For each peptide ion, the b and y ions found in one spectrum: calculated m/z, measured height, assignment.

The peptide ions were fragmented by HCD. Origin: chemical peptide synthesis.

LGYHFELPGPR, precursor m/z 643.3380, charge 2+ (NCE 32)
(171.113;30) b2
(175.119;60) y1
(272.172;20) y2
(329.193;40) y3
(334.176;10) b3
(426.246;440) y4
(471.235;200) b4
(476.754;1000) y8++
(539.330;300) y5
(558.285;170) y9++
(586.796;280) y10++
(618.303;120) b5
(668.373;510) y6
(747.346;140) b6
(815.441;990) y7
(860.430;90) b7
(952.500;220) y8
(1014.504;20) b9
(1115.563;30) y9
(1172.585;30) y10

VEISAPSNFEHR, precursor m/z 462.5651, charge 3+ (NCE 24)
(175.119;30) y1
(229.118;590) b2
(294.648;10) y4++
(312.178;60) y2
(342.202;30) b3
(351.670;10) y5++
(395.186;20) y6++
(441.220;50) y3
(443.712;1000) y7++
(479.230;360) y8++
(500.271;20) b5
(522.747;410) y9++
(579.289;660) y10++
(588.289;50) y4
(643.810;150) y11++
(702.332;50) y5
(789.364;60) y6
(886.417;330) y7
(957.454;50) y8
(1044.486;80) y9

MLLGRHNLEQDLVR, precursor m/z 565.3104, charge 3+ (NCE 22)
(245.132;182) b2
(468.266;91) b8++
(532.787;91) b9++
(668.858;273) y11++
(725.400;1000) y12++
(759.400;91) y6
(781.942;273) y13++

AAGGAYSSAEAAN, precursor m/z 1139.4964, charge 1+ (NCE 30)
(257.124;690) b4
(328.162;1000) b5
(491.225;860) b6
(578.257;450) b7
(665.289;470) b8
(736.326;670) b9
(865.369;910) b10
(936.406;960) b11

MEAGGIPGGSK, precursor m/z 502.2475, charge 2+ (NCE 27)
(261.090;690) b2
(291.166;10) y3
(332.127;130) b3
(348.188;20) y4
(389.149;10) b4
(445.241;710) y5
(446.170;20) b5
(558.325;30) y6
(559.254;20) b6
(615.346;80) y7
(672.367;350) y8
(743.405;1000) y9
(872.447;180) y10

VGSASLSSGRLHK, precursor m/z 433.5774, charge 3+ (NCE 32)
(147.113;240) y1
(157.097;300) b2
(244.129;30) b3
(284.172;110) y2
(315.166;20) b4
(392.725;110) y7++
(449.267;120) y8++
(492.783;350) y9++
(528.301;200) y10++
(571.817;240) y11++
(600.328;810) y12++
(610.378;160) y5
(697.410;440) y6
(784.442;1000) y7
(897.526;270) y8
(984.559;250) y9

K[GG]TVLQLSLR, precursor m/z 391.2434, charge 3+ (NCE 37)
(175.119;650) y1
(288.203;190) y2
(344.193;160) b2
(375.235;960) y3
(443.261;550) b3
(488.319;1000) y4
(556.345;160) b4
(616.378;500) y5
(684.404;20) b5
(729.462;190) y6
(828.530;20) y7
(929.578;20) y8

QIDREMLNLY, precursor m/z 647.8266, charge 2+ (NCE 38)
(182.081;500) y1
(242.150;50) b2
(295.165;220) y2
(321.664;40) b5++
(387.184;60) b6++
(513.278;70) b4
(642.321;180) b5
(773.361;480) b6
(886.445;520) b7
(938.476;90) y7
(1000.488;1000) b8
(1053.503;130) y8
(1113.572;40) b9

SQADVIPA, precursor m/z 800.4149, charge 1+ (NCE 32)
(187.108;390) y2
(216.098;690) b2
(287.135;250) b3
(300.192;150) y3
(402.162;1000) b4
(501.230;990) b5
(614.314;150) b6